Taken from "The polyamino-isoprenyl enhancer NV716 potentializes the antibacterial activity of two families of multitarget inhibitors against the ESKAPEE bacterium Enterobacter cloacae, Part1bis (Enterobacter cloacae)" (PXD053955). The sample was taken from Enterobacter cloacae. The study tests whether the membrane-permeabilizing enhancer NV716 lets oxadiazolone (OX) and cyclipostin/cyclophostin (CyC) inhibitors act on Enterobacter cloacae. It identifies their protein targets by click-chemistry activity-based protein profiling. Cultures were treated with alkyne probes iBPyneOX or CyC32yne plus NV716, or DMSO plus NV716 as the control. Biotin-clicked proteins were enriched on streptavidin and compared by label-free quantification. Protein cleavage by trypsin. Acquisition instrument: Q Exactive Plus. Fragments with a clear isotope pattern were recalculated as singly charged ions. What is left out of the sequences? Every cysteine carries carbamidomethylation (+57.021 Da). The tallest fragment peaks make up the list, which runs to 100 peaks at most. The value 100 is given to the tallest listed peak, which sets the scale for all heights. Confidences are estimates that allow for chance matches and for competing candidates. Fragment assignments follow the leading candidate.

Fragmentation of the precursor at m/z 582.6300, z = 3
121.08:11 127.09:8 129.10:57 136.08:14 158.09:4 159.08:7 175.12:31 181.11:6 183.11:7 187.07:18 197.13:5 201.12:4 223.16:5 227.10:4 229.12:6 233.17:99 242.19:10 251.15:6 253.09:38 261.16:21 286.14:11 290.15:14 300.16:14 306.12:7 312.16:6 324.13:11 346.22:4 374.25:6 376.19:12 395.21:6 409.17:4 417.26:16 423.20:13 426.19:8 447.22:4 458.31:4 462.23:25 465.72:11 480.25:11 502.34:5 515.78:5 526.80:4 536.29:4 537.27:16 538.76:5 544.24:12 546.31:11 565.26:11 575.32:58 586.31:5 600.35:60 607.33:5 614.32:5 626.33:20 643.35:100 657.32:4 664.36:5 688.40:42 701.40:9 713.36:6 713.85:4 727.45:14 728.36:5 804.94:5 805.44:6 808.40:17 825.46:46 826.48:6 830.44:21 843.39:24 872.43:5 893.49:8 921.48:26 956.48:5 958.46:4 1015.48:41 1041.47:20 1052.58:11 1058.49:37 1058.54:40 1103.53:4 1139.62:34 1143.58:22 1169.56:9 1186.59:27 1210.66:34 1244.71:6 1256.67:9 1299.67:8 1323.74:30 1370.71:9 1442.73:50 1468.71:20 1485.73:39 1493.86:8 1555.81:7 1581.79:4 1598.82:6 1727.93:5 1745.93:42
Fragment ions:
158.09	y1-NH3
175.12	y1
233.17	a2
261.16	b2
300.16	int(LDA)
346.22	y2
376.19	b3
417.26	y3
447.22	b4
546.31	y4
626.33	y5-NH3
643.35	y5
688.40	b6
872.43	y7
1041.47	y9-NH3
1058.49	y9
1103.53	b10
1169.56	y10-NH3
1186.59	y10
1299.67	y11
1370.71	y12
1468.71	y13-NH3
1485.73	y13
1581.79	y14-NH3
1598.82	y14
Match: FLDALKGENDPEAK(carb)R
Probability: 0.90
Mods: carbamylation on K14 | Formula: C75H120N22O26 | Calculated monoisotopic mass: 1744.8744 Da | Mass error: -3.6 ppm | Matched intensity: 34% | Bonds covered: 12 of 14 | Neutral mass: 1744.868 Da